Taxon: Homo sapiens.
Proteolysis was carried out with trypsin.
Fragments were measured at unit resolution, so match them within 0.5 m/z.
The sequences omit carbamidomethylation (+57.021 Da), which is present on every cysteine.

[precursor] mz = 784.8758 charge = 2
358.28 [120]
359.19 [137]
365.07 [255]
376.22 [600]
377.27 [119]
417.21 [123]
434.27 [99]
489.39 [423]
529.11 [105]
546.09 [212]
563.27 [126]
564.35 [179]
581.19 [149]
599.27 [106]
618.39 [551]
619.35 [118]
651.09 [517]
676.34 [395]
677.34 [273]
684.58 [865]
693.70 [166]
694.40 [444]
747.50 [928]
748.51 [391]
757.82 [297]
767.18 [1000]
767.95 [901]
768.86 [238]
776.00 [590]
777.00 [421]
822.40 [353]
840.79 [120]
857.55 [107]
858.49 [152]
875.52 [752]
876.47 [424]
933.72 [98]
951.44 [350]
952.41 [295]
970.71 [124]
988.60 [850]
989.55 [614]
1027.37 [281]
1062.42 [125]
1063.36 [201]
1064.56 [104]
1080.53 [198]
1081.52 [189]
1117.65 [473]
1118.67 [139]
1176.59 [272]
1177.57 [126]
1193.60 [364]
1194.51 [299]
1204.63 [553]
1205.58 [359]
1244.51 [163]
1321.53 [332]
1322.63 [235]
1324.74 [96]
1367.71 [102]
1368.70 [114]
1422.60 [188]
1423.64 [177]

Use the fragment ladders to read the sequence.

For precursor m/z 784.8758 and charge 2+: neutral mass 1567.737 Da.

Beginning at water plus a proton (19.018), read the y ions from the C-terminus:
y(n) 376.22: +357.20 = a gap (residues unknown)
y(n) 489.39: +113.17 = L/I
y(n) 618.39: +129.00 = E
y(n) 747.50: +129.11 = E
y(n) 875.52: +128.02 = K/Q
y(n) 988.60: +113.08 = L/I
y(n) 1117.65: +129.05 = E
y(n) 1204.63: +86.98 = S
y(n) 1367.71: +163.08 = Y
Spacing between the final y ion and MH+: 201.03 = a gap that could be N + S

In the b series, reading runs from the N-terminus and begins at a proton (1.007):
b(n) 365.07: +364.06 = a gap (residues unknown)
b(n) 581.19: +216.12 = a gap that could be D + T, or E + S
b(n) 694.40: +113.21 = L/I
b(n) 822.40: +128.00 = K/Q
b(n) 951.44: +129.04 = E
b(n) 1080.53: +129.09 = E
b(n) 1193.60: +113.07 = L/I
b(n) 1321.53: +127.93 = K/Q
b(n) 1422.60: +101.07 = T
Beyond the last b ion, up to the whole peptide (MH+, less water): 128.13 = K/Q

From these steps alone: [201.03]YSEL(K/Q)EEL(K/Q)T(K/Q). L is written for L/I.

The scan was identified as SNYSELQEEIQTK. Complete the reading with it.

201.03 = SN (calculated 201.075)
Whole peptide: calculated 1567.737 Da, measured 1567.737.

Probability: 0.99
Matched peaks: 358.28 y3-H2O; 359.19 y3-NH3; 365.07 b3; 376.22 y3; 377.27 y3 isotope; 434.27 b4-H2O; 489.39 y4; 563.27 b5-H2O; 564.35 b5-NH3; 581.19 b5; 618.39 y5; 619.35 y5 isotope; 676.34 b6-H2O; 684.58 y11²⁺; 694.40 b6; 747.50 y6; 748.51 y6 isotope; 776.00 precursor-H2O²⁺; 822.40 b7; 858.49 y7-NH3; 875.52 y7; 876.47 y7 isotope; 951.44 b8; 988.60 y8; 989.55 y8 isotope; 1062.42 b9-H2O; 1080.53 b9; 1117.65 y9; 1118.67 y9 isotope; 1176.59 b10-NH3; 1177.57 b10-NH3 isotope; 1193.60 b10; 1194.51 b10 isotope; 1204.63 y10; 1205.58 y10 isotope; 1321.53 b11; 1322.63 b11 isotope; 1367.71 y11; 1422.60 b12; 1423.64 b12 isotope